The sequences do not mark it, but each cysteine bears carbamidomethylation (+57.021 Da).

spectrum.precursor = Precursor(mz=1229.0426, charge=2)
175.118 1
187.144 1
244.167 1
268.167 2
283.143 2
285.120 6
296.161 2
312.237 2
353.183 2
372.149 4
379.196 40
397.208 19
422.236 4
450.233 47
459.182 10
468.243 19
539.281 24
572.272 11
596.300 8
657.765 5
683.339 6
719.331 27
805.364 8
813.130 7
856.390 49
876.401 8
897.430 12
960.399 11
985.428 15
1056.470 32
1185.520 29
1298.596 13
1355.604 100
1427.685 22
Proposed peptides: {"[-17.0265]-QAITAAGSGCMAGLEAEHFISSHE": "99%"}
Modified residues: cyclisation to pyroglutamate on the N-terminus
Formula: C103H157N29O37S2
Matched intensity: 84%
Bonds covered: 17 of 23
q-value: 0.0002
Source protein: Thioredoxin reductase (PPAR00522_LOCUS14287, A0A7S0V3V0)
Residues: 299-322
Measured neutral mass: 2456.071 Da
Peak labels: {"a3": 268.17, "y2": 285.12, "b3": 296.16, "y3": 372.15, "b4-18": 379.20, "b4": 397.21, "b5-18": 450.23, "y4": 459.18, "b5": 468.24, "b6": 539.28, "y5": 572.27, "b7": 596.30, "b8": 683.34, "y6": 719.33, "y7": 856.39, "y8": 985.43, "y9": 1056.47, "y10": 1185.52, "y11": 1298.60, "y12": 1355.60}

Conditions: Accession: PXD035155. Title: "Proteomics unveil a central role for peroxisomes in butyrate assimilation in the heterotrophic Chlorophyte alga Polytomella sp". The origin of the sample is Polytomella sp. SAG 198.80. Sample conditions: strain: SAG 198.80; material: cells; medium: HBP medium with butyrate (1 gC/L); time: exponential growth phase. Proteins were subjected to digestion with trypsin. Mass spectrometer used: Q Exactive HF.